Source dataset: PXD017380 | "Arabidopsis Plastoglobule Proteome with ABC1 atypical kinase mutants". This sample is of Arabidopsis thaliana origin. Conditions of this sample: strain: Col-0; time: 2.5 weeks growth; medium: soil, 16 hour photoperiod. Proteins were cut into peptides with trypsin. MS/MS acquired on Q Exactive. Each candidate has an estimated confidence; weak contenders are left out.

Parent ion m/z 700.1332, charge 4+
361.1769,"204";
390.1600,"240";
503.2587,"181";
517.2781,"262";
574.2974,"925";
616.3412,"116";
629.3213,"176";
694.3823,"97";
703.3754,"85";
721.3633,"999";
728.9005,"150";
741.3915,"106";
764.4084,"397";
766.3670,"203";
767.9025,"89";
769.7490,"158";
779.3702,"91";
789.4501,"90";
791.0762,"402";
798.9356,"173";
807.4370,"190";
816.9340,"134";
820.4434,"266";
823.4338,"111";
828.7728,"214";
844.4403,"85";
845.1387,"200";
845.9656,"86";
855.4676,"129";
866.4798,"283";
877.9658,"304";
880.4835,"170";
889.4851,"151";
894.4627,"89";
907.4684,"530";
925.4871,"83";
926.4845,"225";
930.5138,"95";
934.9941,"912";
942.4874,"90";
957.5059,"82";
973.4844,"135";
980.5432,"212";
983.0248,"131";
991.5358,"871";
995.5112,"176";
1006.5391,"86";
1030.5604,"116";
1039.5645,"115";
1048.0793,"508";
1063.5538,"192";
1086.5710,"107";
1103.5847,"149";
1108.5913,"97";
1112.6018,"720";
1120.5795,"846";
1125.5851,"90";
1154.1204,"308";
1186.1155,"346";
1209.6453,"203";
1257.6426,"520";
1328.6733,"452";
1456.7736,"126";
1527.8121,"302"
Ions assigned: {"y3+": 361.1769, "int LIM(ox)E": 503.2587, "y5+": 517.2781, "y6+": 574.2974, "y13++": 629.3213, "b6+": 703.3754, "y7+": 721.3633, "y15++": 728.9005, "y16++": 764.4084, "y23+++": 791.0762, "y8+": 820.4434, "y24+++": 828.7728, "y25+++": 866.4798, "y18++": 877.9658, "y9+": 907.4684, "y19-NH3++": 926.4845, "y19++": 934.9941, "b19-H2O++": 980.5432, "y20-NH3++": 983.0248, "y20++": 991.5358, "y10+": 1006.5391, "b20-NH3++": 1030.5604, "y21-NH3++": 1039.5645, "y21++": 1048.0793, "y11+": 1063.5538, "b21++": 1112.6018, "y12+": 1120.5795, "y23-CH4SO++": 1154.1204, "y23++": 1186.1155, "y13+": 1257.6426, "y14+": 1328.6733, "y15+": 1456.7736, "y16+": 1527.8121}
Putative IDs:
1. TVLIM(ox)ELINNIAKAHGGVSVFGGVGER (99%)
Modifications: oxidation on M5 | Molecular formula: C123H205N35O37S | Calculated mass: 2796.4956 Da | Mass error: +2.9 ppm | Bond coverage: 20 of 26 | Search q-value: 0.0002 | Species: Arabidopsis thaliana | Neutral mass: 2796.504 Da | Order taken from the database: T1-V2, M5-E6, N10-I11, G23-V24, G25-R27
Further peaks fit a co-eluting peptide: TNKPQFQEIIASTKTLTAEAESFLK/4 at m/z 699.63, with y6+ 694.3823, b7+ 844.4403, y8+ 894.4627, b8+ 973.4844, y9+ 995.5112, y10+ 1108.5913, y11+ 1209.6453